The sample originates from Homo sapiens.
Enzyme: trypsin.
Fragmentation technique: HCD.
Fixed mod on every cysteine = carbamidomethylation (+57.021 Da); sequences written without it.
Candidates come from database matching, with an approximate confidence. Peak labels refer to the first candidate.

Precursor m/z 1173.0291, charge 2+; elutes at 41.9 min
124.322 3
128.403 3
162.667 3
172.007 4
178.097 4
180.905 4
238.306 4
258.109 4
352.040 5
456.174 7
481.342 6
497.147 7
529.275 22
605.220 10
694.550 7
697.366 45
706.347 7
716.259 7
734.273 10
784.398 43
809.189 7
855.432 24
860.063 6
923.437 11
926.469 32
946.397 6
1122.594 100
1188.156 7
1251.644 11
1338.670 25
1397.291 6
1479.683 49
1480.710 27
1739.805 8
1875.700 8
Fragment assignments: 529.275 = y5, 697.366 = y7 +PA, 784.398 = y8 +S, 855.432 = y9 +A, 926.469 = y10 +A, 1122.594 = y12 +PV, 1251.644 = y13 +E, 1338.670 = y14 +S, 605.220 = b6, 734.273 = b7 +E, 1480.710 = y15-H2O, 456.174 = b5-H2O, 716.259 = b7-H2O, 258.109 = internal GEA
Plausible peptides:
* SEGEAMEICSEPVAASPAPAGER - probable, 90%
Theoretical neutral mass: 2344.0311 Da
Backbone bonds with an ion: 10 of 22
Source protein: Zinc finger protein 511 (ZNF511, Q8NB15)
Location: 199-221
Organism: Homo sapiens
Measured neutral mass: 2344.044 Da
Residues the ladder does not order: S1-M6, I8-C9, P12-V13, P17-A18, P19-R23